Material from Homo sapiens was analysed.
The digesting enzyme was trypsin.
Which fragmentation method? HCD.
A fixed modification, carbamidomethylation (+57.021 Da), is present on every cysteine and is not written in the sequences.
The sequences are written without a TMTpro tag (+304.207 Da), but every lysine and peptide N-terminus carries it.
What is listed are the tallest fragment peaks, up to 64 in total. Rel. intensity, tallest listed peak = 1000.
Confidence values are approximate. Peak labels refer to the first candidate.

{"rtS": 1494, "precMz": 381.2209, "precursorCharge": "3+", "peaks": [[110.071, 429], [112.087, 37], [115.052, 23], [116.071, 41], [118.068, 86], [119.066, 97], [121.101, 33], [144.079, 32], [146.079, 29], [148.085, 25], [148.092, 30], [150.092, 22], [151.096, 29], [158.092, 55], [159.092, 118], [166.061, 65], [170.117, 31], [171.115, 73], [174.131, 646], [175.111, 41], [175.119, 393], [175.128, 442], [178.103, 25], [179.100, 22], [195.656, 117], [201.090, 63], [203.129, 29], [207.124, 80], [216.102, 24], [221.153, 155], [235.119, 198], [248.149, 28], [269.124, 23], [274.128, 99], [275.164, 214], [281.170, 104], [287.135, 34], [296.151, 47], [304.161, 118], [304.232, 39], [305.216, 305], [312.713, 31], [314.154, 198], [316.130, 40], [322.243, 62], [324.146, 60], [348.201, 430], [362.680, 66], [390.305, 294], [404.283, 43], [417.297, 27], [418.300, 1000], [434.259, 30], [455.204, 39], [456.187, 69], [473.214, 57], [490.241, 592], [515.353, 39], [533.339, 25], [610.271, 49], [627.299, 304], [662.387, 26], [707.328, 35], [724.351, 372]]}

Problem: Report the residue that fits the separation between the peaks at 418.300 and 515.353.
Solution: The gap is 97.053, which matches proline (P), residue mass 97.053.

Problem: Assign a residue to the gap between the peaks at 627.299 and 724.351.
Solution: The peaks are 97.052 apart, matching proline (P) with residue mass 97.053.

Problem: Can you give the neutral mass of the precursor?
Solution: Neutral mass = 3 × (m/z − 1.00728) = 1140.641 Da.

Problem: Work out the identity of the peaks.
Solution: {"imm H": 110.071, "imm R-NH3": 112.087, "y_1-NH3+": 158.092, "y_1+": 175.119, "int(PH-CO)": 207.124, "int(PH)": 235.119, "tag ion": 305.216, "y_5++": 314.154, "int(PSM)": 316.130, "y_6++": 362.680, "a_1+": 390.305, "b_1+": 418.300, "y_4-NH3+": 473.214, "y_4+": 490.241, "b_2+": 515.353, "y_5-NH3+": 610.271, "y_5+": 627.299, "y_6-NH3+": 707.328, "y_6+": 724.351}

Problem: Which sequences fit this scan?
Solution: IPHPSMR, 85%

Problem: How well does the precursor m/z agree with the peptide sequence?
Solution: The expected m/z is 381.2206, making the error +0.9 ppm.

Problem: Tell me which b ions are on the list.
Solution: b1 and b2.

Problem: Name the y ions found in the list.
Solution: y1, y4, y5 and y6.

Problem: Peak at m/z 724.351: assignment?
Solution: The ion observed at m/z 724.351 is y_6+. It represents the last 6 residues (PHPSMR), charge 1+.